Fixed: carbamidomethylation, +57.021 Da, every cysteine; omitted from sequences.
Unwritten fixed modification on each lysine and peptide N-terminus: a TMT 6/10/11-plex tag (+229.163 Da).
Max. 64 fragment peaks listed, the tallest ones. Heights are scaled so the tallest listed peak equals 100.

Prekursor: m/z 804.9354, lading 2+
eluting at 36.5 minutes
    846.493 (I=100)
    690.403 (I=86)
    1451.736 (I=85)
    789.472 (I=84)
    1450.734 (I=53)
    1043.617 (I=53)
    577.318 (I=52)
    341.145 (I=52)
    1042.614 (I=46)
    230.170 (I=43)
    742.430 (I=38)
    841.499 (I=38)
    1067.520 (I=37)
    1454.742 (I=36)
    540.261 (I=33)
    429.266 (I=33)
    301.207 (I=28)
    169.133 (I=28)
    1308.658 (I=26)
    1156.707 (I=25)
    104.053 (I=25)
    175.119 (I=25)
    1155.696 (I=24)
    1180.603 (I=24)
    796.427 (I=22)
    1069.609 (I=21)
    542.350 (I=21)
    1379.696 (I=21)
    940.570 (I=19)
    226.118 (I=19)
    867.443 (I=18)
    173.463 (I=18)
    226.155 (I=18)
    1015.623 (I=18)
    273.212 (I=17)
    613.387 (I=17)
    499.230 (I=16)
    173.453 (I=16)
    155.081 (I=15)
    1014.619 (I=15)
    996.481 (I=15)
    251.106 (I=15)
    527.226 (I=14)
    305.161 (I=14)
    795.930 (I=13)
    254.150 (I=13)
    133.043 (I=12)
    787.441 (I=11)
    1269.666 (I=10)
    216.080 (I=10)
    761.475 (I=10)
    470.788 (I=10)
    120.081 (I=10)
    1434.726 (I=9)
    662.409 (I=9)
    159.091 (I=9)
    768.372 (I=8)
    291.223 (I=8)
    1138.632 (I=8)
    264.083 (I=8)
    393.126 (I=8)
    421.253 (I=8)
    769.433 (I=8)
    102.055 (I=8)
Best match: AQLAEVVESMFR
Match probability: 99%
Lower-ranked matches: n/a
Modified residues: only the fixed ones; Chemical formula: C68[13C]4H118N17[15N]O21S; Monoisotopic mass: 1607.8544 Da; Mass error: +1.1 ppm; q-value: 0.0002; Precursor neutral mass: 1607.856 Da
Peak assignments:
102.06	imm(E)
104.05	imm(M)
120.08	imm(F)
175.12	y1
230.17	tag ion
273.21	a1
301.21	b1
305.16	y2-NH3
429.27	b2
540.26	y4
542.35	b3
613.39	b4
742.43	b5
768.37	y6
795.93	precursor-H2O++
796.43	precursor-NH3++
841.50	b6
867.44	y7
940.57	b7
996.48	y8
1067.52	y9
1069.61	b8
1138.63	b9-H2O
1180.60	y10
1269.67	b10-H2O
1308.66	y11

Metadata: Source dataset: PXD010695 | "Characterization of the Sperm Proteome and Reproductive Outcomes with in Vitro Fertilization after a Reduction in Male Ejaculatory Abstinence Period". The biological source of the sample is Homo sapiens. Sperm proteins digested with trypsin; label-free LC-MS/MS proteomics and analysis of lysine modifications (trimethyl, butyryl, propionyl, malonyl). Sample conditions: material: sperm from semen; clinical group: normal. Digestion was done with trypsin. Acquired on Orbitrap Fusion with HCD.